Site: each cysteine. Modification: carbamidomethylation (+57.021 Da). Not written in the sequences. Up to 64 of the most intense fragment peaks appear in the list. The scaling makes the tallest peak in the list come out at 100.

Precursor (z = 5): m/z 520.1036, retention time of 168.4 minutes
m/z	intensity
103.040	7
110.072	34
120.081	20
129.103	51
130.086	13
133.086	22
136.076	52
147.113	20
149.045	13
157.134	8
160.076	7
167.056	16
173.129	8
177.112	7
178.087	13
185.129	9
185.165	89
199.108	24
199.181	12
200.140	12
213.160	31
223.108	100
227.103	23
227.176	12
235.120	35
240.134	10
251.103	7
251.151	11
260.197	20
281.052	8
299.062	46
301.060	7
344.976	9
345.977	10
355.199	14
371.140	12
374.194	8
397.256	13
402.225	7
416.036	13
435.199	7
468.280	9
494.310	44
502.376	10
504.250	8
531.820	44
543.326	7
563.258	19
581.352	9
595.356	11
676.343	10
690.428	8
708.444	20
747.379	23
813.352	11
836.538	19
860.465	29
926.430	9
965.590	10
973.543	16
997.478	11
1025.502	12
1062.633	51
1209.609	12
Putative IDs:
1) VLSYPAHEQIALLVPEKLTPHLK, 0.99
Modifications: none
Share of listed intensity explained: 69%
Bonds covered: 12 of 22
Protein match: Endoplasmic reticulum aminopeptidase 2 (ERAP2, Q6P179)
Position in protein: 139-161
Organism: Homo sapiens
Precursor neutral mass: 2595.482 Da
Fragment matches:
immonium H: 110.072
y1-H2O: 129.103
y1-NH3: 130.086
immonium Y: 136.076
y1: 147.113
IA-CO internal: 157.134
IA internal: 185.129
a2: 185.165
TP internal: 199.108
LL-CO internal: 199.181
b2: 213.160
SY-CO internal: 223.108
PE internal: 227.103
LL internal: 227.176
PH internal: 235.120
SY internal: 251.103
HL internal: 251.151
y2: 260.197
PEK internal: 355.199
y3: 397.256
PAHE internal: 435.199
PEKL internal: 468.280
y4: 494.310
b9-H2O^2: 504.250
y9^2: 531.820
PAHEQ internal: 563.258
y10^2: 581.352
y5: 595.356
PAHEQI internal: 676.343
y6-H2O: 690.428
y6: 708.444
y7: 836.538
y8: 965.590
b9: 1025.502
y9: 1062.633

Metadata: The sample was obtained from Homo sapiens. Sample details: material: peripheral blood mononuclear cells; treatment: inflammatory stimulation; extract: cytoplasmic protein fraction; method: Q Exactive, shotgun LC-MS/MS. The proteins underwent trypsin digestion. Fragmentation = HCD.